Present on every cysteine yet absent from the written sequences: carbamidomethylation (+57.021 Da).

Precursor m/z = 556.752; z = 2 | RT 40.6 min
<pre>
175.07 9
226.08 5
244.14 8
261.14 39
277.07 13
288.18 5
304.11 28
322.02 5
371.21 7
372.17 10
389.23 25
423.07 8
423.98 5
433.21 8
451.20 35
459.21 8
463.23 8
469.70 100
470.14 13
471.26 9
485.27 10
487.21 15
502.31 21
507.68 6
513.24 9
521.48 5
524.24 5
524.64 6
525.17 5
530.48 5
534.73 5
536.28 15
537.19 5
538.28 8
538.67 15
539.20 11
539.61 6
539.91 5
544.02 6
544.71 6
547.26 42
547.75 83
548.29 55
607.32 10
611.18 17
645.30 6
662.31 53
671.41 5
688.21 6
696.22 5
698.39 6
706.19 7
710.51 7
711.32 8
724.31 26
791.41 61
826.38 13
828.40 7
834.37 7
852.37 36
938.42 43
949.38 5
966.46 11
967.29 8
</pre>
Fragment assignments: 469.70 y7 2+, 547.75 precursor-H2O 2+, 791.41 y6, 662.31 y5, 938.42 y7, 261.14 y2, 852.37 b7, 451.20 b4, 304.11 b3-H2O, 724.31 b6, 389.23 y3, 502.31 y4, 611.18 b5, 966.46 b8, 485.27 y4-NH3, 372.17 y3-NH3, 513.24 y8 2+, 175.07 b2, 433.21 b4-H2O, 244.14 y2-NH3, 967.29 b8 13C, 834.37 b7-H2O, 371.21 y3-H2O, 645.30 y5-NH3, 322.02 b3, 949.38 b8-NH3
Proposed sequence: SSFECLQNK
Confidence in the match: very high
Formula: C46H73N13O17S
Intensity explained: 64%
Observed mass: 1111.489 Da
Residues the ladder does not order: none

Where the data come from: The biological source of the sample is Prymnesium parvum. Sample details: strain: 12B1; material: lyophilized cell pellet; extract: tryptic peptides (urea/SDS lysate). Protein cleavage by trypsin. Spectra were acquired by CID fragmentation; the instrument was Orbitrap Fusion. Low-resolution MS/MS; allow 0.5 m/z on fragment masses.